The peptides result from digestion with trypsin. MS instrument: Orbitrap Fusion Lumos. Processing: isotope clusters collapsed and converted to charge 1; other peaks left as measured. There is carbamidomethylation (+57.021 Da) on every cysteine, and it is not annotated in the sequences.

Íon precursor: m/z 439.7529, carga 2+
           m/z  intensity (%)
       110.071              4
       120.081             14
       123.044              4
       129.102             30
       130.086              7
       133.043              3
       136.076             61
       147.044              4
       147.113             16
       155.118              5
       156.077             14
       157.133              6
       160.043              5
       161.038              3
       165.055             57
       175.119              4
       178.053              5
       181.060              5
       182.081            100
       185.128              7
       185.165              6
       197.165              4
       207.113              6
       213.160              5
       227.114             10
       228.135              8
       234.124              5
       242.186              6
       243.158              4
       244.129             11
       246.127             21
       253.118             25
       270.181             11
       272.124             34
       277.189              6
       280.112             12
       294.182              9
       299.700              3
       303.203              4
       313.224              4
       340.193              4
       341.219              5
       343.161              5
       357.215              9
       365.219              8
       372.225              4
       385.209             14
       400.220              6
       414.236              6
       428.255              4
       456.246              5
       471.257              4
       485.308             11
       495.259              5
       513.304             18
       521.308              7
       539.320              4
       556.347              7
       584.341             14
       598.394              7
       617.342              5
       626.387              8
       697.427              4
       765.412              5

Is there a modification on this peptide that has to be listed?
Negative.

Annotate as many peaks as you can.
136.076 -> immonium Y, 182.081 -> y1, 242.186 -> b2, 253.118 -> y2, 270.181 -> internal GVL, 272.124 -> internal DGV, 341.219 -> internal GVLA, 357.215 -> b3, 385.209 -> internal DGVL, 400.220 -> internal KDGV, 414.236 -> b4, 485.308 -> a5, 513.304 -> b5, 598.394 -> a6, 626.387 -> b6, 697.427 -> b7, 765.412 -> y7

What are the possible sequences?
LKDGVLAY (confident, 99%)

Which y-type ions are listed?
y1, y2 and y7.